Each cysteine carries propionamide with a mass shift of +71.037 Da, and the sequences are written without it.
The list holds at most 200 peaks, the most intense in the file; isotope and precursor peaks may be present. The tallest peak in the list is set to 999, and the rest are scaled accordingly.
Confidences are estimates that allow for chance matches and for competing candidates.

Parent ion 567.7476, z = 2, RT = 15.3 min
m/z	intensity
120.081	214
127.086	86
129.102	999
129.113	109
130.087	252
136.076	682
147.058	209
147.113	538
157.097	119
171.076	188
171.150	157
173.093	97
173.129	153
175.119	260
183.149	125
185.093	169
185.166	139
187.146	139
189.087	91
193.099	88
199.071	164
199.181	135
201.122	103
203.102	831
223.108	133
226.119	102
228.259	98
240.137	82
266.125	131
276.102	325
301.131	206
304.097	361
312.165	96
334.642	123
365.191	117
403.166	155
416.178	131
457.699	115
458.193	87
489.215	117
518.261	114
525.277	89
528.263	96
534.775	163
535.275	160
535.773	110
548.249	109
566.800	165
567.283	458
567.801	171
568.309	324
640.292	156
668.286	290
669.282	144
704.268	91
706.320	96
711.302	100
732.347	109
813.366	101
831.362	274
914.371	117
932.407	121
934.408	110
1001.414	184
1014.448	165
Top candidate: CEVQHYTSP (0.95)
Mods: only the fixed ones
Elemental formula: C48H71N13O17S
Error: -0.5 ppm
Share of listed intensity explained: 37%
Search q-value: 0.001
Specificity: one end was not made by the enzyme
Fragment annotation: 203.102 -> y2 | 732.347 -> y6 | 304.097 -> b2 | 403.166 -> b3 | 668.286 -> b5 | 334.642 -> b5++ | 831.362 -> b6 | 416.178 -> b6++ | 932.407 -> b7 | 185.093 -> y2-H2O | 914.371 -> b7-H2O | 457.699 -> b7-H2O++ | 458.193 -> b7-NH3++ | 1001.414 -> b8-H2O | 147.058 -> a1 | 276.102 -> a2 | 640.292 -> a5 | 489.215 -> HYTS internal | 136.076 -> imm(Y)

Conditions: Digestion was done with trypsin. The peptide ions were fragmented by HCD; the mass spectrometer was Orbitrap Exploris 240.